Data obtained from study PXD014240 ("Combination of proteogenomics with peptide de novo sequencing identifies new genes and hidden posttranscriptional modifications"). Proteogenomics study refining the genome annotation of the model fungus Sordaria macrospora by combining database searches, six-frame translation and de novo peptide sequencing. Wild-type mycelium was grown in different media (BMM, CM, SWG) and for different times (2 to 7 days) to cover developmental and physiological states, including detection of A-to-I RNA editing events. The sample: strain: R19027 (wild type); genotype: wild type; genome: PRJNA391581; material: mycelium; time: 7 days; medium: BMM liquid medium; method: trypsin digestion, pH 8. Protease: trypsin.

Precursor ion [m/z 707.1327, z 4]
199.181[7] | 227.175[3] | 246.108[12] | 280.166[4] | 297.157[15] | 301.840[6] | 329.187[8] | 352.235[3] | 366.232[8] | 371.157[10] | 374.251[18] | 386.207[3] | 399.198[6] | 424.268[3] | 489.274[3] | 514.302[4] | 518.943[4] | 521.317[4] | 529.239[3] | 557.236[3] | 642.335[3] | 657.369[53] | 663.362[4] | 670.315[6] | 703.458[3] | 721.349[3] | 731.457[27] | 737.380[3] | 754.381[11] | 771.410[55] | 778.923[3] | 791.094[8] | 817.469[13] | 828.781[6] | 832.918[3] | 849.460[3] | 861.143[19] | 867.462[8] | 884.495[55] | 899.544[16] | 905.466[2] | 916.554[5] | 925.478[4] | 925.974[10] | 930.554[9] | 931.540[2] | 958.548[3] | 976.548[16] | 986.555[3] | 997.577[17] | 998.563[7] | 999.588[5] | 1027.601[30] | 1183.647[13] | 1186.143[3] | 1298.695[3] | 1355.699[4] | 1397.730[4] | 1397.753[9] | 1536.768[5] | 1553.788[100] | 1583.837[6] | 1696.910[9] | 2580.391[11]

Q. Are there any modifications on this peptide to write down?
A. No, nothing to report.

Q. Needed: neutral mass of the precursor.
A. The value is 2824.502 Da, the product of (m/z − 1.00728) and 4.

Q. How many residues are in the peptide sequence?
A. 27 residues in total.

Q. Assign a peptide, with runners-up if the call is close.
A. TGSPLGRPPLPAQPTGDWLINPADKAR
Probability correct: 99%
Other contenders: none

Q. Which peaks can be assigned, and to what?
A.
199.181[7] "int. LI-CO" | 227.175[3] "int. LI" | 246.108[12] "b3+" | 280.166[4] "n/a" | 297.157[15] "int. PAQ" | 301.840[6] "n/a" | 329.187[8] "y6++" | 352.235[3] "n/a" | 366.232[8] "n/a" | 371.157[10] "int. PTGD" | 374.251[18] "y3+" | 386.207[3] "y7++" | 399.198[6] "n/a" | 424.268[3] "int. PLGR" | 489.274[3] "y4+" | 514.302[4] "n/a" | 518.943[4] "n/a" | 521.317[4] "int. PLGRP" | 529.239[3] "n/a" | 557.236[3] "int. PTGDW" | 642.335[3] "n/a" | 657.369[53] "y6+" | 663.362[4] "n/a" | 670.315[6] "int. PTGDWL" | 703.458[3] "n/a" | 721.349[3] "n/a" | 731.457[27] "n/a" | 737.380[3] "n/a" | 754.381[11] "y7-NH3+" | 771.410[55] "y7+" | 778.923[3] "n/a" | 791.094[8] "n/a" | 817.469[13] "n/a" | 828.781[6] "n/a" | 832.918[3] "y15-NH3++" | 849.460[3] "n/a" | 861.143[19] "n/a" | 867.462[8] "y8-NH3+" | 884.495[55] "y8+" | 899.544[16] "n/a" | 905.466[2] "n/a" | 916.554[5] "n/a" | 925.478[4] "y17++" | 925.974[10] "n/a" | 930.554[9] "n/a" | 931.540[2] "n/a" | 958.548[3] "b10-H2O+" | 976.548[16] "b10+" | 986.555[3] "n/a" | 997.577[17] "y9+" | 998.563[7] "n/a" | 999.588[5] "n/a" | 1027.601[30] "n/a" | 1183.647[13] "y10+" | 1186.143[3] "n/a" | 1298.695[3] "y11+" | 1355.699[4] "y12+" | 1397.730[4] "n/a" | 1397.753[9] "n/a" | 1536.768[5] "y14-NH3+" | 1553.788[100] "y14+" | 1583.837[6] "n/a" | 1696.910[9] "n/a" | 2580.391[11] "b25+"

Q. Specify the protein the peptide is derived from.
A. EDE1 protein (SMACR_08160, A0A8S8ZCT8), residues 281 to 307.